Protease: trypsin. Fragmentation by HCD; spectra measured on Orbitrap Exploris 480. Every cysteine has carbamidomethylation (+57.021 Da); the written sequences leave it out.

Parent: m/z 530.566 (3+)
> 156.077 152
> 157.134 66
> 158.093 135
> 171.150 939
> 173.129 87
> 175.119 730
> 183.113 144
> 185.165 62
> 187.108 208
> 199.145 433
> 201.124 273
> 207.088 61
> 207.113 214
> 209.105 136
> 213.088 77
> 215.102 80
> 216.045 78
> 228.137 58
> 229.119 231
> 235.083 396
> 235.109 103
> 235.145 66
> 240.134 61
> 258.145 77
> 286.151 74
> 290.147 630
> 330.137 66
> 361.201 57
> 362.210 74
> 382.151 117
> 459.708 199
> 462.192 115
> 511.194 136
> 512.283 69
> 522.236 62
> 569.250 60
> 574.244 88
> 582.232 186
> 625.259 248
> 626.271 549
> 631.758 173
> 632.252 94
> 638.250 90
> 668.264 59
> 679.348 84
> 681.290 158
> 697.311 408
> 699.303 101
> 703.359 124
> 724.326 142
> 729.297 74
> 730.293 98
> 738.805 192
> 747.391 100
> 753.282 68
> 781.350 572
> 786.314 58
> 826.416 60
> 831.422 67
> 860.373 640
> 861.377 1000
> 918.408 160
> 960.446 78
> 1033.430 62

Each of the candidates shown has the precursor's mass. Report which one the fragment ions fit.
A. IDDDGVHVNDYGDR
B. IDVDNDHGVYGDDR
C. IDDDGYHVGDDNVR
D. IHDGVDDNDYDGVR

Best fit: B
b and y ions that find a matching peak: 6 for A, 14 for B, 4 for C and 3 for D.

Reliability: 0.99
Identified fragments:
- 158.093: y1-17
- 175.119: y1
- 201.124: a2
- 229.119: b2
- 290.147: y2
- 459.708: y8^2
- 462.192: y4
- 574.244: y10^2
- 625.259: y5
- 631.758: y11^2
- 681.290: y12^2
- 724.326: y6
- 730.293: y13-17^2
- 738.805: y13^2
- 781.350: y7
- 918.408: y8
- 1033.430: y9
Another precursor seems to contribute: VVYAGACYR (2+, m/z 529.76): b2 199.145, b3 362.210, y4 569.250, y5 626.271, y6 697.311, y7 860.373